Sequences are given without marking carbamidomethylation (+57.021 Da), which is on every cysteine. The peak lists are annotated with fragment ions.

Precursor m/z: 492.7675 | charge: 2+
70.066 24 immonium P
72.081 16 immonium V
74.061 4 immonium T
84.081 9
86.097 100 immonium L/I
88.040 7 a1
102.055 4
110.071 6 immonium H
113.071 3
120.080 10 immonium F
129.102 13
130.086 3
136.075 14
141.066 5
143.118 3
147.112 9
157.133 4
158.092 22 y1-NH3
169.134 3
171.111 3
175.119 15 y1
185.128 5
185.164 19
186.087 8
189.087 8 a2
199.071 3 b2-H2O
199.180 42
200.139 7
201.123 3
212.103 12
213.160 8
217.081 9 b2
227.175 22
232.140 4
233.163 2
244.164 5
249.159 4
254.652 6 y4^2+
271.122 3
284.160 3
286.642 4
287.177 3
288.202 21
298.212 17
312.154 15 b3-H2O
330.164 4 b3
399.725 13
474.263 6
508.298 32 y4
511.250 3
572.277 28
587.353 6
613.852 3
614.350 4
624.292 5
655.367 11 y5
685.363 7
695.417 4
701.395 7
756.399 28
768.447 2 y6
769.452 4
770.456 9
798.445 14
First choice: DTLFPHVR
Match confidence: 99%
PTMs: none | Elemental formula: C45H69N13O12 | Precursor error: +1.6 ppm | Cleavages seen: 4 of 7 | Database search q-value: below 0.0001 | Protein's organism: Nasonia vitripennis
Likely also present: IIALPNEGR [z=2] - 227.175 = b2 | 232.140 = y2 | 298.212 = b3 | 572.277 = y5 | 685.363 = y6 | 756.399 = y7

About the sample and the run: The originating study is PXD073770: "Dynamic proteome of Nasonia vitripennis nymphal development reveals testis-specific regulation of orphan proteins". The sample was prepared from Nasonia vitripennis. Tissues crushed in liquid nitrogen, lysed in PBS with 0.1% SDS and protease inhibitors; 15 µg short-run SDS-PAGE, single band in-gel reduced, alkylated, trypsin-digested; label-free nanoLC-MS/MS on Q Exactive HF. Enzyme used for proteolysis: trypsin. MS instrument: Q Exactive HF.